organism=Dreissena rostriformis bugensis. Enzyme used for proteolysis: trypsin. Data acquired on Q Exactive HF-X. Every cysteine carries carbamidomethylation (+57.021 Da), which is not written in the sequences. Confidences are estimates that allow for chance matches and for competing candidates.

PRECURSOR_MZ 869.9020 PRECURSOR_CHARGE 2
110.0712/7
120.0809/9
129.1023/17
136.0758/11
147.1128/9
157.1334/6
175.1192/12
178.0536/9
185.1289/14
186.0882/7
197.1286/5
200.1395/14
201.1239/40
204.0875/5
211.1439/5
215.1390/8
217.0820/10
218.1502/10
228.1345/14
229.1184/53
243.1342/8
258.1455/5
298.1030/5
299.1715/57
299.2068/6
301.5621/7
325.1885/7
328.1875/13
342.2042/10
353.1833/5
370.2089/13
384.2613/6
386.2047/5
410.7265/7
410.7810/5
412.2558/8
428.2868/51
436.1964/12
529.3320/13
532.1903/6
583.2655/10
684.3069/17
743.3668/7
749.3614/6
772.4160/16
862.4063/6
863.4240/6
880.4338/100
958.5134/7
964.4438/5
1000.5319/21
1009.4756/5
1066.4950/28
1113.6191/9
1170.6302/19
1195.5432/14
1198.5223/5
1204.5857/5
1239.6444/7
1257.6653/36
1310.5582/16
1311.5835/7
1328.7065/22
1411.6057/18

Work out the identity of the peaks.
- y1, 175.12
- y3, 436.20
- y4, 583.27
- y5, 684.31
- y7, 880.43
- y8, 1009.48
- y9, 1066.50
- y10, 1195.54
- y11, 1310.56
- y12, 1411.61
- b2, 229.12
- b3, 328.19
- a2, 201.12
- imm F, 120.08

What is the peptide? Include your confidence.
DLVTDEGEPVTFTCR 99%

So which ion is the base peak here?
m/z 880.4338 represents y7, namely the last 7 residues (PVTFTCR), charge 1+.